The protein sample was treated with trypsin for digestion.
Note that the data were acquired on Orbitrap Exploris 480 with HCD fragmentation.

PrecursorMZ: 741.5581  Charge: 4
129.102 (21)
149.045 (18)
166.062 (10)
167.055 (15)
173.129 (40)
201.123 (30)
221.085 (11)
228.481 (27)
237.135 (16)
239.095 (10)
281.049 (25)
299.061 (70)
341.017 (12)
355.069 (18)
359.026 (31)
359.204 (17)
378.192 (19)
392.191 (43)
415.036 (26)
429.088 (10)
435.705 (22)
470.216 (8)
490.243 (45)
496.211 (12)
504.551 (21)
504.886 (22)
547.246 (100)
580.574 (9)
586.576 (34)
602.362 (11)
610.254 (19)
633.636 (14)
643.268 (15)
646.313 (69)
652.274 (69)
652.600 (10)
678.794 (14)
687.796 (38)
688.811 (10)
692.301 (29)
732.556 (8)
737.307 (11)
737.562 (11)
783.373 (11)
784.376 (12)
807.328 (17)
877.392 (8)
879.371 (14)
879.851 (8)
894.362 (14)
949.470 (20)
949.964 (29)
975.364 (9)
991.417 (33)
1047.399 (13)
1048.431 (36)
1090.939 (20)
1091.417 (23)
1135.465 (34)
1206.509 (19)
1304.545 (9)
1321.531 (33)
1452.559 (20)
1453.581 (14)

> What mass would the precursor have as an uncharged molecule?
Using (m/z − 1.00728) × 4, the mass is 2962.203 Da.

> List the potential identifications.
TRSSDVHSSGSSDAHMDASGPSDSDMPSR
Conf.: 99%
Alternative assignments: none

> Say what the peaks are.
ion	m/z
int(VH)	237.135
y3	359.204
b7^2	392.191
b8^2	435.705
b9-H2O^2	470.216
y4	490.243
y9^2	496.211
b15^3	504.551
b15^3+i	504.886
b5	547.246
b17^3	586.576
b18^3	610.254
b13-H2O^2	643.268
b6	646.313
b13^2	652.274
b14-H2O^2	678.794
b14^2	687.796
y6	692.301
parent-NH3^4	737.307
parent-NH3^4+i	737.562
b7	783.373
y7	807.328
b17^2	879.371
y8	894.362
y9	991.417
y21^2	1047.399
y10	1048.431
y22^2	1090.939
y11	1135.465
y12	1206.509
y13	1321.531
y14	1452.559

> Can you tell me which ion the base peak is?
What appears at m/z 547.246 is b5, namely the first 5 residues (TRSSD), charge 1+.

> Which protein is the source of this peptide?
U2 snRNP-associated SURP motif-containing protein (U2SURP, O15042), residues 16 to 44.

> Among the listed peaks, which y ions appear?
y3, y4, y6, y7, y8, y9, y10, y11, y12, y13, y14, y21 and y22.